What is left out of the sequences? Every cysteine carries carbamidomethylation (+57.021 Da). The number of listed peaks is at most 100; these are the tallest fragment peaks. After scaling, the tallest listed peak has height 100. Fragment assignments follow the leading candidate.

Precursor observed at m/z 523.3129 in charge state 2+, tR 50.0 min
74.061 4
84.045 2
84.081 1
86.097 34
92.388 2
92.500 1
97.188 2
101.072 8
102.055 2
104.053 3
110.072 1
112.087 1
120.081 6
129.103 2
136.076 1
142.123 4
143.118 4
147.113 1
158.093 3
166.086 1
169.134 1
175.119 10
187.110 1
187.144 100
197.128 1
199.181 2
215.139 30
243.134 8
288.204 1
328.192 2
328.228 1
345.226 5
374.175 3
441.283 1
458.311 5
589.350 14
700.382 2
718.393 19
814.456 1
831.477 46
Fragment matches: nothing assigned
Top candidate: none found
Neutral mass: 1044.611 Da

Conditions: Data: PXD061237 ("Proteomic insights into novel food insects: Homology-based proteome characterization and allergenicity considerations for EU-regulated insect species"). Recorded for this sample: material: dried whole insect powder. Protease used: trypsin. The instrument in this experiment was Q Exactive HF.